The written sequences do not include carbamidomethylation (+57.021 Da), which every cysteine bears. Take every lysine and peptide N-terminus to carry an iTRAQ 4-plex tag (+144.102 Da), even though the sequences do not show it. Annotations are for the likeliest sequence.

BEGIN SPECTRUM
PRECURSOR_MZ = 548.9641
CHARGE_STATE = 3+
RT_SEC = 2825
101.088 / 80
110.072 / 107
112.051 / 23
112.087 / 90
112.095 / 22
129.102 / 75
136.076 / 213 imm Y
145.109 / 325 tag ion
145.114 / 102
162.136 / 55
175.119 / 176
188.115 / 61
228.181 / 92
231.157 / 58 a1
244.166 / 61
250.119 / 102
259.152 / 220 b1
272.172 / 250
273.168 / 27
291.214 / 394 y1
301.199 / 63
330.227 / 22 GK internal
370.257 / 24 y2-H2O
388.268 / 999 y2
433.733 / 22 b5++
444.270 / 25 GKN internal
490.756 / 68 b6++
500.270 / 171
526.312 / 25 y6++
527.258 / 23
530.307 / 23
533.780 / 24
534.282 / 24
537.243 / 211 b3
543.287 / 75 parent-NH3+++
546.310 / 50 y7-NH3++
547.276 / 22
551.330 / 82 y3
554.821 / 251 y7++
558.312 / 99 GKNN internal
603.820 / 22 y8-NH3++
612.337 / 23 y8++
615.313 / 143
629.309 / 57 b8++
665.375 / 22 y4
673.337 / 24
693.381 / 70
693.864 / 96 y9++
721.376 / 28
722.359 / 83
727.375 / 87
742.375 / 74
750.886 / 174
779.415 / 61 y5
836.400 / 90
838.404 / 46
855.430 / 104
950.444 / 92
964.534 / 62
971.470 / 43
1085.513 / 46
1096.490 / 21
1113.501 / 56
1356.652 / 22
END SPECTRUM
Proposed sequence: NYDGKNNYPK
Estimated probability: 99%
Precursor mass error: +4.4 ppm
Cleavages seen: 9 of 9
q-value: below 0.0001
Measured neutral mass: 1643.870 Da

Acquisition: The analysed material came from Mus musculus. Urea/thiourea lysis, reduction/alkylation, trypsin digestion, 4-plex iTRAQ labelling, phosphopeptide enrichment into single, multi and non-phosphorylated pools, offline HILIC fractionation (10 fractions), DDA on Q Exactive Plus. The protease used was trypsin.